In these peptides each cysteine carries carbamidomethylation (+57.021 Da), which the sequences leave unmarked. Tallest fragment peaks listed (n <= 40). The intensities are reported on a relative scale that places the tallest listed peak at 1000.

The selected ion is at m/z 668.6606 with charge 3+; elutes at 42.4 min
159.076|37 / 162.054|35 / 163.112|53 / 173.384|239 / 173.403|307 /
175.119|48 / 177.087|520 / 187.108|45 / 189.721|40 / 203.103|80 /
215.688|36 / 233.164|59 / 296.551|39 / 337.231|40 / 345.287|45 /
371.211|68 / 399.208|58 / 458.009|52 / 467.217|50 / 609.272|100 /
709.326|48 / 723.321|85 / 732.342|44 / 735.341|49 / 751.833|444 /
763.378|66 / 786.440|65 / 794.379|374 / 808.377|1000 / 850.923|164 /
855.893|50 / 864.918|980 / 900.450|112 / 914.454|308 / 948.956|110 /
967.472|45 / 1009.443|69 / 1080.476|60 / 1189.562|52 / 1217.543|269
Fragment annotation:
mz,ion
177.087,y2 +SA
1009.443,b8
1080.476,b9 +A
1217.543,b10 +H
609.272,b10^2+
723.321,b12^2+ +PM
751.833,b13^2+ +G
808.377,b14^2+ +I
864.918,b15^2+ +L
914.454,b16^2+ +V
159.076,y2-H2O
948.956,b17-H2O^2+
233.164,a2
187.108,internal VS
399.208,internal PMGI
Best candidate: FLEGFHYDAHPMGILVSA
Conf.: strong
Mods: none
Formula: C94H134N22O25S
Monoisotopic mass: 2002.9611 Da
Intensity explained: 65%
Bond coverage: 8 of 17
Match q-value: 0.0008
Protein match: Citrate synthase (aarA, A0A0D8FWD8)
Location: 119-136
Species: Ferrimicrobium acidiphilum
Neutral mass: 2002.960 Da

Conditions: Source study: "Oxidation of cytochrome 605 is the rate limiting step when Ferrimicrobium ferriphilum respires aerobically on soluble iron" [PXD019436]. Biological source: Ferrimicrobium acidiphilum DSM 19497. Conditions of this sample: run type: fraction series; strain: DSM 19497; material: cells; fraction: basic reverse phase fraction 03. Proteins were digested with trypsin. The measurements used Orbitrap Fusion as the mass spectrometer and HCD for fragmentation.